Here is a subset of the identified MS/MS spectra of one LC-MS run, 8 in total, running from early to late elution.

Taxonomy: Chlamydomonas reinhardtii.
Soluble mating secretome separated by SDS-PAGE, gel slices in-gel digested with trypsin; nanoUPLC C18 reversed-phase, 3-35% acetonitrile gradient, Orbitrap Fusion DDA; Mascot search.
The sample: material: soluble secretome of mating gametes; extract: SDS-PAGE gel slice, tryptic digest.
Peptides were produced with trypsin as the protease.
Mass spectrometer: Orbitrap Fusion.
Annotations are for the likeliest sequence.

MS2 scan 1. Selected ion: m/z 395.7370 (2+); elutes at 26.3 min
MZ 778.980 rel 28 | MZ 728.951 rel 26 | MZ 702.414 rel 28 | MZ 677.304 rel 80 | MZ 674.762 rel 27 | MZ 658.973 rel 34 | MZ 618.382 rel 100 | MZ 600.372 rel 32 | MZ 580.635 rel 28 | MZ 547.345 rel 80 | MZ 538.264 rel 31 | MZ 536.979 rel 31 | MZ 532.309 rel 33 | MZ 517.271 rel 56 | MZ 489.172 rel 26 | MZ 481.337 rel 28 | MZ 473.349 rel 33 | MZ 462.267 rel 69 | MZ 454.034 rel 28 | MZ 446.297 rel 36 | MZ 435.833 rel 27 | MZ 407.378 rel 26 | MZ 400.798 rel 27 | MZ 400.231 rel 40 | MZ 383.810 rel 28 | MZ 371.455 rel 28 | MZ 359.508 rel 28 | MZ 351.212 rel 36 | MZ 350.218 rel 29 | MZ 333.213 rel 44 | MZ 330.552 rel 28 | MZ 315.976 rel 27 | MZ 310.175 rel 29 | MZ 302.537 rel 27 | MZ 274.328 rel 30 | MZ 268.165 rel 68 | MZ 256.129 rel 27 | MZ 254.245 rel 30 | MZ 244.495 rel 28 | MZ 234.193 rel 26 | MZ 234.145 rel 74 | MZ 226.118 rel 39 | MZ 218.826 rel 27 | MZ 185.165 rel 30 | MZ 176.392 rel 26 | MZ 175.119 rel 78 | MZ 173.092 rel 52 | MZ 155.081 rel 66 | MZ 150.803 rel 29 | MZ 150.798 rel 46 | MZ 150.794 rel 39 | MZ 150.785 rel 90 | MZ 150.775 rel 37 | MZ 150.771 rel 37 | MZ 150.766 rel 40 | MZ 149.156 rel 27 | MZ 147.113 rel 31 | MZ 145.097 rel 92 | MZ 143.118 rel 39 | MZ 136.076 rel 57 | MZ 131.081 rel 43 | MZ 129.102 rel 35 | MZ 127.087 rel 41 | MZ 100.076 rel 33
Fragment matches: 147.113 = y1 +K; 234.145 = y2 +S; 333.213 = y3 +V; 446.297 = y4 +L; 547.345 = y5 +T; 618.382 = y6 +A; 173.092 = b2 +AT; 129.102 = y1-H2O; 600.372 = y6-H2O; 351.212 = y7-H2O++; 155.081 = b2-H2O; 226.118 = b3-H2O; 145.097 = a2
Assignment: ATATLVSK, near certain
Formula: C34H63N9O12
Share of listed intensity explained: 28%
Cleavages seen: 6 of 7
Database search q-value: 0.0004
Residues whose order the peaks leave open: A1-T2

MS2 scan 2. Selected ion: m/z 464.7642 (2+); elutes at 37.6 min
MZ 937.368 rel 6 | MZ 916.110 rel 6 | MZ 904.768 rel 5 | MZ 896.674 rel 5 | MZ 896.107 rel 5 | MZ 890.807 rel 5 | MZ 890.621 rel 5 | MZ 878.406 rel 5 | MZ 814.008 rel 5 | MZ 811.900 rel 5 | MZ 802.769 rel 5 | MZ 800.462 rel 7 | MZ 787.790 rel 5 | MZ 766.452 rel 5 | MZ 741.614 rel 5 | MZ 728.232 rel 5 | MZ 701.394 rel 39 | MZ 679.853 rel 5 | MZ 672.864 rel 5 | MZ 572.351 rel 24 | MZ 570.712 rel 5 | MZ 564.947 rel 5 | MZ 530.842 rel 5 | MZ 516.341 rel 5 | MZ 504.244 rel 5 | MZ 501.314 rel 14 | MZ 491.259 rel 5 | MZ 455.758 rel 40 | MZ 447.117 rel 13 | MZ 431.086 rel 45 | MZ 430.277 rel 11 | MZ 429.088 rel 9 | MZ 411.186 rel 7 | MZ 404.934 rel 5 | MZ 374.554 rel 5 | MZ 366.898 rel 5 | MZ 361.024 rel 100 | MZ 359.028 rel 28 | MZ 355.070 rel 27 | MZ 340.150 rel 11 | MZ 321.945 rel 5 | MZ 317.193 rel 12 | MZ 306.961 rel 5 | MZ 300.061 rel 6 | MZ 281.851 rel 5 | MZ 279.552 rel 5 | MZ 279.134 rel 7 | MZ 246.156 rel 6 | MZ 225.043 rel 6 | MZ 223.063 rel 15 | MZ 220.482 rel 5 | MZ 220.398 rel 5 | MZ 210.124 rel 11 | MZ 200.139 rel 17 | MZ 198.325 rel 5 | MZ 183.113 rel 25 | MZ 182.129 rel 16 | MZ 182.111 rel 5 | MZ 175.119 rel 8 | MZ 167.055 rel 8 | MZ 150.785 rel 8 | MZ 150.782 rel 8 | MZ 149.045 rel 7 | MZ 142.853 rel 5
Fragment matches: 175.119 = y1 +R; 246.156 = y2 +A; 317.193 = y3 +A; 430.277 = y4 +L; 501.314 = y5 +A; 572.351 = y6 +A; 701.394 = y7 +E; 800.462 = y8 +V; 210.124 = b2-H2O; 340.150 = b3-NH3; 411.186 = b4-NH3; 200.139 = a2; 455.758 = precursor-H2O++
Assignment: QVEAALAAR, near certain
Formula: C39H69N13O13
Share of listed intensity explained: 29%
Cleavages seen: 8 of 8
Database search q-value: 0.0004
Residues whose order the peaks leave open: none

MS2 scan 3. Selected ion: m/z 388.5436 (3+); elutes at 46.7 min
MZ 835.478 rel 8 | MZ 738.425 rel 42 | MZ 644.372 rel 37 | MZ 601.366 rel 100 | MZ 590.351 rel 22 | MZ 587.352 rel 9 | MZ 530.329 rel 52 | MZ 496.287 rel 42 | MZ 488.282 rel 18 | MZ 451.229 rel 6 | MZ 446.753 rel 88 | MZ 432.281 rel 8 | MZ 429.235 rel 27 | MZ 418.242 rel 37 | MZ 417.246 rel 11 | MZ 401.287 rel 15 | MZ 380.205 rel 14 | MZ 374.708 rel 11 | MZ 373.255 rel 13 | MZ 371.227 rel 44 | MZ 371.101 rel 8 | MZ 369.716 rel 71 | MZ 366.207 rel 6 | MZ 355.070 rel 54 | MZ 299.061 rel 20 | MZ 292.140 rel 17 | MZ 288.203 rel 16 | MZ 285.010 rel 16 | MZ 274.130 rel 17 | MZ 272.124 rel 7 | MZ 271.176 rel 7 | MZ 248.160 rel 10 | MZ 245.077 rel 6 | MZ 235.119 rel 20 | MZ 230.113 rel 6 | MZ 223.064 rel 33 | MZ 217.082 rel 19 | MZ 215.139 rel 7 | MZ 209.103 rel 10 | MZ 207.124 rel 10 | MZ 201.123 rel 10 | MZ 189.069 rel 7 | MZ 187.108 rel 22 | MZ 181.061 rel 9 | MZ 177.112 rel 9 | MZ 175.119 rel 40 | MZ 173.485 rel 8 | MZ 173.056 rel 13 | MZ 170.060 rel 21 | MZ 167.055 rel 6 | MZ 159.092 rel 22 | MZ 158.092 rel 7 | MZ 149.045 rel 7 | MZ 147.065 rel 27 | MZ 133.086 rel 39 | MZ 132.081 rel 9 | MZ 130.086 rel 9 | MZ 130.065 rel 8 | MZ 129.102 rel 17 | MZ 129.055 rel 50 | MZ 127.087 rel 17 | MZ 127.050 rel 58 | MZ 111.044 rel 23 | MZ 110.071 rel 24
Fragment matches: 175.119 = y1 +R; 288.203 = y2 +I; 401.287 = y3 +L; 530.329 = y4 +E; 601.366 = y5 +A; 738.425 = y6 +H; 369.716 = y6++; 835.478 = y7 +P; 418.242 = y7++; 446.753 = y8++ +G; 496.287 = y9++ +V; 173.056 = b2 +GD; 272.124 = b3 +V; 158.092 = y1-NH3; 271.176 = y2-NH3; 292.140 = internal GPH; 451.229 = internal HAEL; 110.071 = Imm-H
Assignment: GDVGPHAELIR, near certain
Formula: C50H82N16O16
Share of listed intensity explained: 42%
Cleavages seen: 9 of 10
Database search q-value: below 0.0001
Residues whose order the peaks leave open: G1-D2

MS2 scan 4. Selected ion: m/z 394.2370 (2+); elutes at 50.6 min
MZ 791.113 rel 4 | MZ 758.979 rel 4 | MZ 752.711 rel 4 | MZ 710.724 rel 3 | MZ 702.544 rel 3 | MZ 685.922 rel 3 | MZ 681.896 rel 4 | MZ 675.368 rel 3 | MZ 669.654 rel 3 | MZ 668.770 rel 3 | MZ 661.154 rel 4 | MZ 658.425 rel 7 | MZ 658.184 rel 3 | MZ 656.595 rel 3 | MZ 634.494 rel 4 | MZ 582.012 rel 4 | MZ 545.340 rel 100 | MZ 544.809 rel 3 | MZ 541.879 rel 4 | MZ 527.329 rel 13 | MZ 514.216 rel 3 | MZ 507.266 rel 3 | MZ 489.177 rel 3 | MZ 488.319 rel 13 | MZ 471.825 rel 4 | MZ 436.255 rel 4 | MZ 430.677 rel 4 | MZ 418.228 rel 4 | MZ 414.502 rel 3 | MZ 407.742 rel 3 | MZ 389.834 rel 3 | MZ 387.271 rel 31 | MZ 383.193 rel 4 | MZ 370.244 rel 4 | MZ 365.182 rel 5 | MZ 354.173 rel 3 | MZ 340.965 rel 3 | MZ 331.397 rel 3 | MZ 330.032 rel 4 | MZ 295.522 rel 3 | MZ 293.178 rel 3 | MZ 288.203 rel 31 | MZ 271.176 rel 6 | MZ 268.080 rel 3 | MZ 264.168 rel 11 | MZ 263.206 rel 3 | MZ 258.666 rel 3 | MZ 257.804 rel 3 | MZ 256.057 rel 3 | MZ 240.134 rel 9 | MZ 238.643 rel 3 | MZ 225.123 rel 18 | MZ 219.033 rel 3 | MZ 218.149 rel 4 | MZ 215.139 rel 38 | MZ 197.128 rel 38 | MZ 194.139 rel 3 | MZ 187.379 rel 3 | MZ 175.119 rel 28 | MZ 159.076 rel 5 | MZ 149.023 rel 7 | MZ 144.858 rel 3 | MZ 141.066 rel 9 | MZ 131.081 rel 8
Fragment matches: 175.119 = y1 +R; 288.203 = y2 +L; 387.271 = y3 +V; 488.319 = y4 +T; 545.340 = y5 +G; 658.425 = y6 +L; 271.176 = y2-NH3; 370.244 = y3-NH3; 527.329 = y5-H2O; 264.168 = y5-H2O++; 225.123 = b2-H2O; 383.193 = b4-H2O; 215.139 = a2; 131.081 = internal GT-CO; 141.066 = internal GT-H2O; 159.076 = internal GT
Assignment: ELGTVLR, near certain
Formula: C34H62N10O11
Share of listed intensity explained: 61%
Cleavages seen: 6 of 6
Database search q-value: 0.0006
Residues whose order the peaks leave open: none

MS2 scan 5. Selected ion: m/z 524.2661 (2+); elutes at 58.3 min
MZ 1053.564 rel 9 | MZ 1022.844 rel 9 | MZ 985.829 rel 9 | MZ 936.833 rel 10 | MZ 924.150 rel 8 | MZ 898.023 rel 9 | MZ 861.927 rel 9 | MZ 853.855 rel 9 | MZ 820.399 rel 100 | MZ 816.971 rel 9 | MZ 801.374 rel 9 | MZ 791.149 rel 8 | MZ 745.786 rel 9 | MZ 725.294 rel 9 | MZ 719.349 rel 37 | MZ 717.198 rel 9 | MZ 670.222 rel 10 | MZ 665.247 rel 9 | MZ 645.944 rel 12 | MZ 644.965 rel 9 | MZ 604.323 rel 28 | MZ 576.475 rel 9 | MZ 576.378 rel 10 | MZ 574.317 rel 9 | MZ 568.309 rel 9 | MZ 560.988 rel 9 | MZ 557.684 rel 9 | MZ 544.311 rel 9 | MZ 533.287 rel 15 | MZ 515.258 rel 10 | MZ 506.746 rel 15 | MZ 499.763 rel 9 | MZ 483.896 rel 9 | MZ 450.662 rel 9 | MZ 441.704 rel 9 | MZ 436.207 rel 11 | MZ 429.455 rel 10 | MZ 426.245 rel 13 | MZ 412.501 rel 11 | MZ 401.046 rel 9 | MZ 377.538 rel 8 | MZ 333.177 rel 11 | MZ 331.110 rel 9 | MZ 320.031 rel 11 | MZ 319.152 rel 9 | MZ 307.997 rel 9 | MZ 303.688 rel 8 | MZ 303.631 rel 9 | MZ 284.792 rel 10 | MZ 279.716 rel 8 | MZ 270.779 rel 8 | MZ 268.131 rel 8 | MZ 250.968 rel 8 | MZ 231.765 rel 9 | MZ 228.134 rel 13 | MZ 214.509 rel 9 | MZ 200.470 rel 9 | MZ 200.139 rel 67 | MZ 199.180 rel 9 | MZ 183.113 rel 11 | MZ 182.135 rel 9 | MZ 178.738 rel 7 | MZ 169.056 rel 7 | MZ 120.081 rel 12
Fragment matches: 533.287 = y5; 604.323 = y6 +A; 719.349 = y7 +D; 820.399 = y8 +T; 228.134 = b2 +NL; 200.139 = a2; 515.258 = precursor-H2O++
Assignment: NLTDAMGVAR, very likely
Formula: C42H74N14O15S
Share of listed intensity explained: 34%
Cleavages seen: 4 of 9
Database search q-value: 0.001
Residues whose order the peaks leave open: N1-L2, M6-R10

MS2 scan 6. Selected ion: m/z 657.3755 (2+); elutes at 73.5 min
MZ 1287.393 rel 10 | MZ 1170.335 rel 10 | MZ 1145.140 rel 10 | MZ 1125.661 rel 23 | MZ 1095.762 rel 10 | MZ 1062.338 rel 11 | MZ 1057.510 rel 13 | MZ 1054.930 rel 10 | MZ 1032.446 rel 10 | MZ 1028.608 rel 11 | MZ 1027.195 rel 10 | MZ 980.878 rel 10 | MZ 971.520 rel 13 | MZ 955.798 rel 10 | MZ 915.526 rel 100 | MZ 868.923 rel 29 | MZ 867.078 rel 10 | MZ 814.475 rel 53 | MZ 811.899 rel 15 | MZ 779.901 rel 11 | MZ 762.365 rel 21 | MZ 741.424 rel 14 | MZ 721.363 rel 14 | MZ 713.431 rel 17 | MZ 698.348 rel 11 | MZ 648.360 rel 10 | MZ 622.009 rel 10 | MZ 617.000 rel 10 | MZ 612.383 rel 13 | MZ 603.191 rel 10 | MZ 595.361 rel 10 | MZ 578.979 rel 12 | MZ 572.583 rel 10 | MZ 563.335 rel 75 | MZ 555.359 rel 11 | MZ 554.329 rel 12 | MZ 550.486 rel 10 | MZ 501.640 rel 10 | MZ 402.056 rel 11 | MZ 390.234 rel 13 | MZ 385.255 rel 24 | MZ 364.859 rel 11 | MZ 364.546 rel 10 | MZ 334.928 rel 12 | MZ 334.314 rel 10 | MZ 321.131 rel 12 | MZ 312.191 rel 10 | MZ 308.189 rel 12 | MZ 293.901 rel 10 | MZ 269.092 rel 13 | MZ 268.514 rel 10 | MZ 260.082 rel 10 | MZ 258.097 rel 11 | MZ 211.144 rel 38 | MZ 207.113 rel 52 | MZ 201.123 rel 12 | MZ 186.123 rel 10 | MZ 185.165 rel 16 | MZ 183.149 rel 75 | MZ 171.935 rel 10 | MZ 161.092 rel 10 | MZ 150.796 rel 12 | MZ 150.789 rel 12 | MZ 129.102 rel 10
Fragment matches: 385.255 = y3 +PLR; 612.383 = y5 +NL; 713.431 = y6 +T; 814.475 = y7 +T; 915.526 = y8 +T; 1028.608 = y9 +I; 1125.661 = y10 +P; 563.335 = y10++; 595.361 = y5-NH3; 554.329 = y10-H2O++; 161.092 = a2; 312.191 = internal TPI
Assignment: STPITTTNLPLR, near certain
Formula: C57H100N16O19
Share of listed intensity explained: 33%
Cleavages seen: 7 of 11
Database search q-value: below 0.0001
Residues whose order the peaks leave open: S1-T2, N8-L9, P10-R12

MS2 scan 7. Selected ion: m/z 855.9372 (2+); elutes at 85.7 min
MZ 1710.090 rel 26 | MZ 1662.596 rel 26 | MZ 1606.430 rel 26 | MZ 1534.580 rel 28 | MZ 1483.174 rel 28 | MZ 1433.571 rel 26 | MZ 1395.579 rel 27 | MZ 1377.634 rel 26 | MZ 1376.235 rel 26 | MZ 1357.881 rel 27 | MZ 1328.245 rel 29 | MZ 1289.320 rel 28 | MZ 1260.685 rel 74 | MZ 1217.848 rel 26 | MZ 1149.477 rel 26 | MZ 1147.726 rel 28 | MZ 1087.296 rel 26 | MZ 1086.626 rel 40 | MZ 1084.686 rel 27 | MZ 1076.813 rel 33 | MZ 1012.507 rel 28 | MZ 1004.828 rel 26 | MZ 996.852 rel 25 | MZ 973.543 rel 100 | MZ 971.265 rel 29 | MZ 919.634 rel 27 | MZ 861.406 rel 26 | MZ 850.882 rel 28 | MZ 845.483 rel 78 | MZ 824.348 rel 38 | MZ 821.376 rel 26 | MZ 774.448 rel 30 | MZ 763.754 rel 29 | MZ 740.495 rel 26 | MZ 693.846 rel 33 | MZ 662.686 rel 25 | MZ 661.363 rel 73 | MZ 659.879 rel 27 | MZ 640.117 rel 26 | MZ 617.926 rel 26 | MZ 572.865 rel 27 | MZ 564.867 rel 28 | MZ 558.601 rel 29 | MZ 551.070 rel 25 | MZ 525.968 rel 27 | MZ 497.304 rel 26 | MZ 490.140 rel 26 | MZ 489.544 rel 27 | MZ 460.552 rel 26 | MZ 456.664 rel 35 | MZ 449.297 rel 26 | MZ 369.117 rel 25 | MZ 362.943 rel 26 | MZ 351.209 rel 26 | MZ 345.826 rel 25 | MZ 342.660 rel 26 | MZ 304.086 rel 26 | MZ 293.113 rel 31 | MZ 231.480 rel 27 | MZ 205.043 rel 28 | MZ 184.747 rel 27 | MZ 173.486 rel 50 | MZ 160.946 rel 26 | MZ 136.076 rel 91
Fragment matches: 661.363 = y6; 774.448 = y7 +L; 845.483 = y8 +A; 973.543 = y9 +Q; 1086.626 = y10 +L; 1260.685 = y12 +SS; 136.076 = Imm-Y
Assignment: SAYESSLQALNSATLR, very likely
Formula: C72H119N21O27
Share of listed intensity explained: 24%
Cleavages seen: 6 of 15
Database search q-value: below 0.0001
Residues whose order the peaks leave open: S1-E4, N11-R16

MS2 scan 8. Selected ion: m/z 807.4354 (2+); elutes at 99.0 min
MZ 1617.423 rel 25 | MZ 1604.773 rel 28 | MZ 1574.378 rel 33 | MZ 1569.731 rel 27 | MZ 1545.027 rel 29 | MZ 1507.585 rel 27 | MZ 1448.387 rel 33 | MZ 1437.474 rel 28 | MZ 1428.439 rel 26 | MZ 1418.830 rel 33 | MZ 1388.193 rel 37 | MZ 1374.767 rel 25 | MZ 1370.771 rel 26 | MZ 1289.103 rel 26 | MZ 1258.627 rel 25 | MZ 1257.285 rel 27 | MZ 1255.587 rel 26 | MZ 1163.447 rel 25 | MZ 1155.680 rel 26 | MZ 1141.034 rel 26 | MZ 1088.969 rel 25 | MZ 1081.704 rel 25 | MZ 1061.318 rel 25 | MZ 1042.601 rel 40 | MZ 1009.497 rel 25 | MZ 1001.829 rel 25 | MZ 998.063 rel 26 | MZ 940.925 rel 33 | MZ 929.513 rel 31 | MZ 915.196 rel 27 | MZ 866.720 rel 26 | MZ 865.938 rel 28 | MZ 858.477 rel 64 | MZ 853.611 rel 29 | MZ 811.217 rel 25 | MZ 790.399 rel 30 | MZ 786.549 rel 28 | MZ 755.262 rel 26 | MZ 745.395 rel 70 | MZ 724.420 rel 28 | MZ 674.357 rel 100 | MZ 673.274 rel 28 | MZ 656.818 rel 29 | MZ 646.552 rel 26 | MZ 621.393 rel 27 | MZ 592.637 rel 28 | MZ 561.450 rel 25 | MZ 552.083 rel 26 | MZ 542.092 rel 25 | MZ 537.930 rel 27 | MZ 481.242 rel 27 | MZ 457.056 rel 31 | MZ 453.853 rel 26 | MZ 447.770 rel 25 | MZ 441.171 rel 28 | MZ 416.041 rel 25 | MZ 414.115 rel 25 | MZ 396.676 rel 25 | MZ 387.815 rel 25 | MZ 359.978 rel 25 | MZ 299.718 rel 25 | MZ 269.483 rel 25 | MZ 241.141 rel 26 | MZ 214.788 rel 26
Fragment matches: 674.357 = y8; 745.395 = y9 +A; 858.477 = y10 +L; 929.513 = y11 +A; 1042.601 = y12 +L; 1155.680 = y13 +I; 441.171 = b5-H2O
Assignment: GNASEILALAGAAGSGVR, very likely
Formula: C67H116N22O24
Share of listed intensity explained: 19%
Cleavages seen: 6 of 17
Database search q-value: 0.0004
Residues whose order the peaks leave open: G1-E5, G11-R18